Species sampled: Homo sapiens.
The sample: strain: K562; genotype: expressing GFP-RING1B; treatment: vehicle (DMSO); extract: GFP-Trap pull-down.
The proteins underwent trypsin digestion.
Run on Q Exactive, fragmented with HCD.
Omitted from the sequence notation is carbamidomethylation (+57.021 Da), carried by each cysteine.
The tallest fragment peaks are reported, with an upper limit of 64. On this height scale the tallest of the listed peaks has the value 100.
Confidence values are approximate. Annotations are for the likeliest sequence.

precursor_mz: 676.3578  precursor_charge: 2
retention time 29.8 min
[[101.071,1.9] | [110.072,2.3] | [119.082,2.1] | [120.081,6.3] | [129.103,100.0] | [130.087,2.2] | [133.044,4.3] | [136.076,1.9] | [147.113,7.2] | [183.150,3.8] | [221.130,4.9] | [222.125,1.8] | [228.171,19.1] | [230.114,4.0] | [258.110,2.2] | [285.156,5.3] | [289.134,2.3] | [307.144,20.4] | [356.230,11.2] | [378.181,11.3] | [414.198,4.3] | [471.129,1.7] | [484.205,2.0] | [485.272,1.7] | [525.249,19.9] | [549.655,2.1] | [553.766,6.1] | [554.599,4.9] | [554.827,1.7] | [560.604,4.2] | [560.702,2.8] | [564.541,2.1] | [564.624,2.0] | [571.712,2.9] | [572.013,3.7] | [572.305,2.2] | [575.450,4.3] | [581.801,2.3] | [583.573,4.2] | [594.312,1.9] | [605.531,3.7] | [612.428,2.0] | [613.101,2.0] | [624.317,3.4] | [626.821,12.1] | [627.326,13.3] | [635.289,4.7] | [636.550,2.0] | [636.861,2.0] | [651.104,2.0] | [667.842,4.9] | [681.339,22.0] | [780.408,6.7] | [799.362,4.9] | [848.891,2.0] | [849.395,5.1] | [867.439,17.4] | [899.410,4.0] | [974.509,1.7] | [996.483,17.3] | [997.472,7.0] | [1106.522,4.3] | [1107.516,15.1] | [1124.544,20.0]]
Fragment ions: 129.103 (y1-H2O) | 681.339 (y6) | 307.144 (y2) | 1124.544 (y10) | 525.249 (y4) | 228.171 (b2) | 867.439 (y8) | 996.483 (y9) | 1107.516 (y10-NH3) | 627.326 (y11²⁺ M+1) | 626.821 (y11²⁺) | 378.181 (y3) | 356.230 (b3) | 147.113 (y1) | 780.408 (y7) | 120.081 (F immonium) | 553.766 (y10-H2O²⁺) | 667.842 (p-NH3²⁺) | 1106.522 (y10-H2O) | 133.044 (C(cam) immonium) | 230.114 (internal-QE-CO) | 624.317 (y5) | 289.134 (y2-H2O) | 130.087 (y1-NH3) | 258.110 (internal-QE) | 572.305 (b5) | 101.071 (Q immonium) | 485.272 (b4)
Possible sequences:
1) VKQESVGVFACK 99%
Elemental formula: C59H98N16O18S | Monoisotopic mass: 1350.6966 Da | Explained intensity: 76% | From protein: BCL-6 corepressor-like protein 1 (BCORL1, Q5H9F3) | Residues: 1091-1102 | Precursor neutral mass: 1350.701 Da